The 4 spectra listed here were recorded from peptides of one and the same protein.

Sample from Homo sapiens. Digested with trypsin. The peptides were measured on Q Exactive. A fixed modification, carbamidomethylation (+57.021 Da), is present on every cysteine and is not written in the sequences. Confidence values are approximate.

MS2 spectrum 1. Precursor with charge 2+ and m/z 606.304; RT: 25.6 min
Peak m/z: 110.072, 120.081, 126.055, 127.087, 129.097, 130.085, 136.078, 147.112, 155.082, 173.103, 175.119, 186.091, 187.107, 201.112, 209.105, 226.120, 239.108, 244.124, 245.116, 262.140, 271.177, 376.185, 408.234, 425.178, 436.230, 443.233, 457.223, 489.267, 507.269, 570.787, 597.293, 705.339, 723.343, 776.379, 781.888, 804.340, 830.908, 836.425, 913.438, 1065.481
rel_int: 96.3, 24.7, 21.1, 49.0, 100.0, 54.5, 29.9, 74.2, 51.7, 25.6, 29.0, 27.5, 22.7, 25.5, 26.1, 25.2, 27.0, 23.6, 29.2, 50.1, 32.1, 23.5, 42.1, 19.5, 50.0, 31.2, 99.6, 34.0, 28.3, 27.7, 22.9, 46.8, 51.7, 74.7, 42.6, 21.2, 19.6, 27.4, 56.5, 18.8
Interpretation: AGGIHATDLNDK
Confidence in the match: confident, 99%
Close rivals: n/a
Marked peaks: {"y_1": 147.112, "y_2": 262.140, "y_3": 376.185, "y_4": 489.267, "y_6": 705.339, "y_7": 776.379, "y_8": 913.438, "y_8^2": 457.223, "y_11^2": 570.787, "b_5": 436.230, "b_6": 507.269, "b_8": 723.343, "b_9": 836.425, "y_1-NH3": 130.085, "y_2-NH3": 245.116, "a_5": 408.234, "internal HA": 209.105, "internal HATD": 425.178, "imm(H)": 110.072}

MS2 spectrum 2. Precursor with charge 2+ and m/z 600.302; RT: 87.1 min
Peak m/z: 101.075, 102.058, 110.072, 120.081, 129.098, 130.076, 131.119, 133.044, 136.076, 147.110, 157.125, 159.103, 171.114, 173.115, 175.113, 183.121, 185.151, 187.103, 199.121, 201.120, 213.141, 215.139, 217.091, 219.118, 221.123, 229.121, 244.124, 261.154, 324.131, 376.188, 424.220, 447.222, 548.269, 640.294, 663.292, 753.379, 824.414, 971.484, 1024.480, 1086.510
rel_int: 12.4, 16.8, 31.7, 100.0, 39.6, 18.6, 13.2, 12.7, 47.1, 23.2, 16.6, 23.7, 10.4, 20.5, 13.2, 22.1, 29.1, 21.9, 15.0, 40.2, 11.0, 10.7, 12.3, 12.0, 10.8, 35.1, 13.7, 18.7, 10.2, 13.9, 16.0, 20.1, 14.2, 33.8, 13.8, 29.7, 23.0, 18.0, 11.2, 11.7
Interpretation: LDFAISEYNK
Confidence in the match: confident, 99%
Close rivals: n/a
Marked peaks: {"y_1": 147.110, "y_2": 261.154, "y_3": 424.220, "y_5": 640.294, "y_6": 753.379, "y_7": 824.414, "y_8": 971.484, "y_9": 1086.510, "b_2": 229.121, "b_3": 376.188, "b_4": 447.222, "imm(F)": 120.081, "imm(Y)": 136.076}

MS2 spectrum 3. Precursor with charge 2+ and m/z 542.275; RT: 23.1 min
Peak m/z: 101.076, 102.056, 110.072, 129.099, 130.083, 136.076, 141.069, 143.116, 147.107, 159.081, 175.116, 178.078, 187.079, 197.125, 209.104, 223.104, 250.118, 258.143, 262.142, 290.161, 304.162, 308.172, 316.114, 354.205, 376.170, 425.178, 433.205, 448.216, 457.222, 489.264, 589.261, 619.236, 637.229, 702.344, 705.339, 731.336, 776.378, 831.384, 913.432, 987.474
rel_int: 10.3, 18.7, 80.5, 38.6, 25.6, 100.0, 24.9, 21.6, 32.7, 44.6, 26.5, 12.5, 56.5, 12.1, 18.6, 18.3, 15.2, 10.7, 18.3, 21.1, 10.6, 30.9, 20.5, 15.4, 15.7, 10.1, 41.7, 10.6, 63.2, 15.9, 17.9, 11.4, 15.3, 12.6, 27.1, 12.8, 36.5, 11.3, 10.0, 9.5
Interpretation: GIHATDLNDK
Confidence in the match: confident, 99%
Close rivals: n/a
Marked peaks: {"y_2": 262.142, "y_4": 489.264, "y_6": 705.339, "y_7": 776.378, "y_8": 913.432, "y_8^2": 457.222, "b_3": 308.172, "y_8-H2O^2": 448.216, "b_3-H2O": 290.161, "a_2": 143.116, "internal HATD": 425.178, "imm(H)": 110.072}

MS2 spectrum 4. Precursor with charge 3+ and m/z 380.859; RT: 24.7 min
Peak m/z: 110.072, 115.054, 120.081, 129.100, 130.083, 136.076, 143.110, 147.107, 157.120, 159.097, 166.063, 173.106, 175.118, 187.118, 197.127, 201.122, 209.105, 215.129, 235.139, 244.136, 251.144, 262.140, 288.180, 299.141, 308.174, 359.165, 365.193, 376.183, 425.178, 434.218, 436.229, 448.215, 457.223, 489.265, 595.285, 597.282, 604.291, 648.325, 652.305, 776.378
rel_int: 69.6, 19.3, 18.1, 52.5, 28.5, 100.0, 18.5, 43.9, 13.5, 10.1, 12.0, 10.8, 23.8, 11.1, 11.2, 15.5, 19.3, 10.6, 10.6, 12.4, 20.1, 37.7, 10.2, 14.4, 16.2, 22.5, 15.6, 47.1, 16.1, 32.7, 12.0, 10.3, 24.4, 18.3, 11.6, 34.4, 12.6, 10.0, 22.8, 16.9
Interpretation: GGIHATDLNDK
Confidence in the match: confident, 99%
Close rivals: n/a
Marked peaks: {"y_2": 262.140, "y_3": 376.183, "y_4": 489.265, "y_5": 604.291, "y_7": 776.378, "y_8^2": 457.223, "b_4": 365.193, "b_5": 436.229, "b_7": 652.305, "y_8-H2O^2": 448.215, "internal GIH": 308.174, "internal HATD": 425.178, "imm(H)": 110.072}

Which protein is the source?
Cystatin-D (CST5, P28325).

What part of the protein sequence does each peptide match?
AGGIHATDLNDK (31-42), GGIHATDLNDK (32-42), GIHATDLNDK (33-42), LDFAISEYNK (48-57).

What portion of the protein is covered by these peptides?
Of the 142 residues in the protein, the peptides cover 22, or 15%.